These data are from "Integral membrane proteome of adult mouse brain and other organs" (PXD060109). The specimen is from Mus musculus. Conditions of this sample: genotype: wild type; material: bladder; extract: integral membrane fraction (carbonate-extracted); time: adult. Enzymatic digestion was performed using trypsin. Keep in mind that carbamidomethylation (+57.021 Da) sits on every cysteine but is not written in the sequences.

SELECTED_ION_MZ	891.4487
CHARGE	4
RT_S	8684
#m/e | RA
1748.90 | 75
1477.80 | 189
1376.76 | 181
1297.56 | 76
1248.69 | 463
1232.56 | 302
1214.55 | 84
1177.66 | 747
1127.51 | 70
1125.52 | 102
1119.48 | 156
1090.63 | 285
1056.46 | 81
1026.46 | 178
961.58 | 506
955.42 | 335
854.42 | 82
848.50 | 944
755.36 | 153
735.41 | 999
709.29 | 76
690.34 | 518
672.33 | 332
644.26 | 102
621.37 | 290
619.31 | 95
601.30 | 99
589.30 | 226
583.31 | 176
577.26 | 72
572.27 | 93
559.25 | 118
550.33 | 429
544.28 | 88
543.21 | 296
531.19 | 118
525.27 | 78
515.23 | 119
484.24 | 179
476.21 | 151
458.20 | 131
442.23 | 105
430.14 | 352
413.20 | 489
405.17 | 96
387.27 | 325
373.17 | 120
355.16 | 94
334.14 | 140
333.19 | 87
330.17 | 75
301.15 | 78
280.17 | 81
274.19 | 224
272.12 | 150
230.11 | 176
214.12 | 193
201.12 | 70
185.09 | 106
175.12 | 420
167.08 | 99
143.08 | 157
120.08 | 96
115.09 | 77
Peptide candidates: {"AAAFDLTPCGDLPSLDAVGDVTQASEILNAYLVR": "99%"}
Elemental formula: C156H248N40O53S
Monoisotopic mass: 3561.7661 Da
Share of listed intensity explained: 79%
Observed mass: 3561.766 Da
Order taken from the database: F4-D5, P8-D11, P13-V18, G19-V21
Fragment matches:
- a2, 115.09
- imm F, 120.08
- b2, 143.08
- internal PS-H2O, 167.08
- y1, 175.12
- internal PS, 185.09
- internal SL, 201.12
- b3, 214.12
- internal TQ, 230.11
- internal VGD, 272.12
- y2, 274.19
- internal TQA, 301.15
- internal DLT, 330.17
- internal AFD, 334.14
- internal GDVT, 373.17
- y3, 387.27
- internal AAFD, 405.17
- internal DLPS, 413.20
- internal PCGD, 430.14
- b5-H2O, 458.20
- b5, 476.21
- internal PSLDA, 484.24
- y4, 550.33
- internal PSLDAV, 583.31
- b6, 589.30
- y5, 621.37
- b7-H2O, 672.33
- b7, 690.34
- y6, 735.41
- y7, 848.50
- y8, 961.58
- y9, 1090.63
- b11, 1119.48
- y10, 1177.66
- b12-H2O, 1214.55
- b12, 1232.56
- y11, 1248.69
- y12, 1376.76
- y13, 1477.80
- y16, 1748.90